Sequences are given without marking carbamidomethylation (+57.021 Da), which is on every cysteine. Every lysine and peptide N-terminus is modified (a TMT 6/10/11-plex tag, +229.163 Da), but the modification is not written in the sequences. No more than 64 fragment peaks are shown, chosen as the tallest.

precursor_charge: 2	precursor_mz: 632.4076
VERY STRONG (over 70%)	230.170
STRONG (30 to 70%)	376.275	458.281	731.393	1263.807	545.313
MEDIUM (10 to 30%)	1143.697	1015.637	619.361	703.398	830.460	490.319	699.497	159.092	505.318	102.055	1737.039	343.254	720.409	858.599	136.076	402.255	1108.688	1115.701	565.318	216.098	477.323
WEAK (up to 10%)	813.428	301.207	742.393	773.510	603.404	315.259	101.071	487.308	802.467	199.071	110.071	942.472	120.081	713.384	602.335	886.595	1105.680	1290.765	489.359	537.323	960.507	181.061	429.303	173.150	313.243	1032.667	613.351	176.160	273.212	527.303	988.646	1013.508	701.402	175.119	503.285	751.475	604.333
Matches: {"ATYPLLK": "very likely, 95%"}
Mods: only the fixed ones; Formula: C55[13C]8H104N10[15N]2O14; Monoisotopic mass: 1262.8004 Da; Precursor mass error: +0.2 ppm; Share of listed intensity explained: 31%; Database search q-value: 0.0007; Protein: Alpha-1,3-mannosyl-glycoprotein 2-beta-N-acetylglucosaminyltransferase (MGAT1, P26572); Neutral mass: 1262.801 Da
Matched peaks: 376.275: y1 | 489.359: y2 | 699.497: y4 | 301.207: b1 | 402.255: b2 | 565.318: b3 | 273.212: a1 | 537.323: a3 | 1263.807: p | 136.076: imm. Y | 230.170: tag ion

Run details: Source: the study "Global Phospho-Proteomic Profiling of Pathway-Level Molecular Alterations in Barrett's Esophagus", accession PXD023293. The biological material was derived from Homo sapiens. The sample: material: esophageal biopsy; multiplexed: Barrett's esophagus, paired adjacent normal and non-Barrett's control biopsies. Digestion protease: trypsin. Instrument: Q Exactive HF-X. Fragment peaks have been charge-reduced to 1+ wherever their charge could be determined.